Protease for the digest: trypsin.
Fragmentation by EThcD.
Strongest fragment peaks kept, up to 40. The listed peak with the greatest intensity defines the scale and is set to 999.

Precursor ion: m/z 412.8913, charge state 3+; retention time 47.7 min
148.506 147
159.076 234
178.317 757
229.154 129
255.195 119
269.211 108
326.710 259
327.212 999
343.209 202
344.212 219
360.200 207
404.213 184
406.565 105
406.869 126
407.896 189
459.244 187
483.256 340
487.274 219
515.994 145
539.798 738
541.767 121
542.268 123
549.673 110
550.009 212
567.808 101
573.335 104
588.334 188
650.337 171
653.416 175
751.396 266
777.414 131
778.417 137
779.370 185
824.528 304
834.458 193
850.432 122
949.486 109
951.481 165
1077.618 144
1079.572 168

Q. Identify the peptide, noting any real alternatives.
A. SAIDALYEAKR (firm, 99%)

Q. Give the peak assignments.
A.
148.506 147 unknown
159.076 234 b(2)
178.317 757 unknown
229.154 129 unknown
255.195 119 unknown
269.211 108 unknown
326.710 259 unknown
327.212 999 unknown
343.209 202 unknown
344.212 219 unknown
360.200 207 y(9)³⁺
404.213 184 c(4)
406.565 105 unknown
406.869 126 unknown
407.896 189 unknown
459.244 187 unknown
483.256 340 y(8)²⁺
487.274 219 z(4)
515.994 145 unknown
539.798 738 y(9)²⁺
541.767 121 unknown
542.268 123 unknown
549.673 110 unknown
550.009 212 unknown
567.808 101 unknown
573.335 104 unknown
588.334 188 c(6)
650.337 171 z(5)
653.416 175 unknown
751.396 266 c(7)
777.414 131 unknown
778.417 137 unknown
779.370 185 unknown
824.528 304 unknown
834.458 193 z(7)
850.432 122 unknown
949.486 109 z(8)
951.481 165 c(9)
1077.618 144 unknown
1079.572 168 c(10)